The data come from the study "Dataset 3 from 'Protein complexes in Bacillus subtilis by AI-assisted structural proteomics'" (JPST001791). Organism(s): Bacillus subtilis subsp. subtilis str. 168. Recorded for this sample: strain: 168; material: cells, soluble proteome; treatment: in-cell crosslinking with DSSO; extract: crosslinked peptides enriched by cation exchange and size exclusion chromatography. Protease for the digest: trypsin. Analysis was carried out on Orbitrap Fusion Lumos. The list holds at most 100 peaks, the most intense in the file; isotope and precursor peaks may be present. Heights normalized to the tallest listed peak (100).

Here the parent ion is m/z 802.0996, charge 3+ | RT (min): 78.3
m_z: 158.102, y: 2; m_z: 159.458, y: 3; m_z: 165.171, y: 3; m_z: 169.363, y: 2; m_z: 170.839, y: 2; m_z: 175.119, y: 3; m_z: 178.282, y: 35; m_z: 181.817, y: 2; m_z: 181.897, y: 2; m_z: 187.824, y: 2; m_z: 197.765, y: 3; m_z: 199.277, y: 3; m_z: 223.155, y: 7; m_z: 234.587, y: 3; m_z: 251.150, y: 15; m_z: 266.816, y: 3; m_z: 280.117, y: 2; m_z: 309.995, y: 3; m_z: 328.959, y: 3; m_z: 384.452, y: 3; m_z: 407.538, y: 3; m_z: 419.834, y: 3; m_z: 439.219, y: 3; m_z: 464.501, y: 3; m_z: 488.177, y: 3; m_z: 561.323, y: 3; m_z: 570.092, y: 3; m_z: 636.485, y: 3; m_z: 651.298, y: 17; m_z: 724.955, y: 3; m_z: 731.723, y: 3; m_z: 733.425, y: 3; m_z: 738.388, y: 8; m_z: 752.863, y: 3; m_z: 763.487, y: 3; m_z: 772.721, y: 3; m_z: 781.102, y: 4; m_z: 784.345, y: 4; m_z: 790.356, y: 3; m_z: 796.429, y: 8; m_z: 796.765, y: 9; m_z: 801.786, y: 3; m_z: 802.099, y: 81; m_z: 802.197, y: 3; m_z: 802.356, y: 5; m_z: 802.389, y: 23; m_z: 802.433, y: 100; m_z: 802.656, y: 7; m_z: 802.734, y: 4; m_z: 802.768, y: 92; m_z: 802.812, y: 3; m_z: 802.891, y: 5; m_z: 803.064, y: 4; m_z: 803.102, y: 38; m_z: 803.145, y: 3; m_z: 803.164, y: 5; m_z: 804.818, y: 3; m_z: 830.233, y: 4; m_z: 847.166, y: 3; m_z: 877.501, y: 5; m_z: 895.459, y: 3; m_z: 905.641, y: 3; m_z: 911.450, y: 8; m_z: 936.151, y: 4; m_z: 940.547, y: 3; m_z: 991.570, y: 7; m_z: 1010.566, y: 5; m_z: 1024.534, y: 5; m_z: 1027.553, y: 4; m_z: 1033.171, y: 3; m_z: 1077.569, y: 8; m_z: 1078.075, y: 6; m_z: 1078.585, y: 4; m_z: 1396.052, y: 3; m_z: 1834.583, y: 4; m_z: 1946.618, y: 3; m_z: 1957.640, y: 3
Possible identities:
- HLTGIIKLEDLM[+15.9949]IFLPDYEK, probability 0.90
Bonds covered: 6 of 19; From protein: Chemotaxis protein CheV (cheV, P37599); Location: 128-147; Taxon: Bacillus subtilis; Precursor neutral mass: 2403.277 Da
Peak assignments: {"802.099": "prec(3+)", "651.298": "y5", "251.150": "b2", "796.765": "prec-17(3+) M+1", "911.450": "y7", "796.429": "prec-17(3+)", "1077.569": "y18(2+)", "223.155": "a2", "1078.075": "y18(2+) M+1", "877.501": "b15(2+)", "1024.534": "y8", "1078.585": "y18(2+) M+2", "763.487": "b7", "439.219": "y3"}